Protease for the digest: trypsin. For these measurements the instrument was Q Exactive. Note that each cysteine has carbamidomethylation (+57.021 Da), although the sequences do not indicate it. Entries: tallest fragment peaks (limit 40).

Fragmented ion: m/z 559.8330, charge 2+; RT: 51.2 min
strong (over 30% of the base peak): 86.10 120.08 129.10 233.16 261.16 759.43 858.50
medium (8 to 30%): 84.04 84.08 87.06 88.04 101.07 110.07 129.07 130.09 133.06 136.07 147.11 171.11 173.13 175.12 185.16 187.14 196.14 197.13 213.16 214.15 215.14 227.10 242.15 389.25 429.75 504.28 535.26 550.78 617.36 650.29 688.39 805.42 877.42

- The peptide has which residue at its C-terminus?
  Lysine, symbol K.

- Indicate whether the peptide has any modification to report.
  No.

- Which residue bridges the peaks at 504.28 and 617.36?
  The interval measures 113.08 and matches leucine or isoleucine (L/I), residue mass 113.08.

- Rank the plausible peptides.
  * FLVAAIDNKK [very high, 99%]

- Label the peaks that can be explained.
  L/I immonium 86.10 | a2 233.16 | F immonium 120.08 | b2 261.16 | y1-H2O 129.10 | y7 759.43 | y8 858.50 | K-NH3 immonium 84.08 | y1 147.11 | internal LV-CO 185.16 | y6 688.39 | y1-NH3 130.09 | y4 504.28 | internal LV 213.16 | y5 617.36 | D immonium 88.04 | y3 389.25 | y8++ 429.75 | internal VAA 242.15 | N immonium 87.06 | internal VA 171.11

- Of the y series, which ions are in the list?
  y1, y3, y4, y5, y6, y7 and y8.

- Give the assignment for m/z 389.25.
  The signal at m/z 389.25 corresponds to y3, namely the last 3 residues (NKK), charge 1+.